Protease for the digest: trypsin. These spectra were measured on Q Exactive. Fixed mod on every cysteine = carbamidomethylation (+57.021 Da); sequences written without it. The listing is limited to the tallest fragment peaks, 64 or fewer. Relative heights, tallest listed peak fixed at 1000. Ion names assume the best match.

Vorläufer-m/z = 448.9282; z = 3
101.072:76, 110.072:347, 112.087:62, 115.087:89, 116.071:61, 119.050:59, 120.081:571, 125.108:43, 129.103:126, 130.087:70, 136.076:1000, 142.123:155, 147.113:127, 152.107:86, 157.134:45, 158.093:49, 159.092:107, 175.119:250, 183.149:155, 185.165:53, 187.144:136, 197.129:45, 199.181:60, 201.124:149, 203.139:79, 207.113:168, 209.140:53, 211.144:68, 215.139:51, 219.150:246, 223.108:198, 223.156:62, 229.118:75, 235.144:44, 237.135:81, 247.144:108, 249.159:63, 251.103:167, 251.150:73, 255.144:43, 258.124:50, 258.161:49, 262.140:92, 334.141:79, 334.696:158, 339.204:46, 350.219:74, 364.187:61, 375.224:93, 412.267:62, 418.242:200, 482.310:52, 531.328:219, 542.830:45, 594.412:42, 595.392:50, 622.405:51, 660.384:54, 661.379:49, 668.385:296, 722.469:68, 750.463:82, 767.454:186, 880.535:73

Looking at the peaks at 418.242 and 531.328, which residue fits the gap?
For a gap of 113.086, the match is leucine or isoleucine (L/I), with residue mass 113.084.

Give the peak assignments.
* 136.076 = Y immonium
* 110.072 = H immonium
* 668.385 = y6
* 175.119 = y1
* 531.328 = y5
* 418.242 = y4
* 223.108 = int(SY-28)
* 767.454 = y7
* 251.103 = int(SY)
* 334.696 = y6^2
* 187.144 = a2
* 375.224 = y7-18^2
* 237.135 = int(VH)
* 350.219 = int(LVH)
* 880.535 = y8
* 251.150 = int(HL)
* 112.087 = R-17 immonium
* 223.156 = int(HL-28)
* 364.187 = int(SYL)
* 209.140 = int(VH-28)
* 215.139 = b2
* 158.093 = y1-17
* 197.129 = b2-18

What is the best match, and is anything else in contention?
LTSYLVHLGSVR
Assignment confidence: 99%
Next best: none in contention

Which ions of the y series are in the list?
y1, y4, y5, y6, y7 and y8.

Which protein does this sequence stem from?
2-dehydropantoate 2-reductase (NCU04832, Q7S6K3), residues 248 to 259.

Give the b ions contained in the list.
b2.

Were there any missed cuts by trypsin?
Count: 0.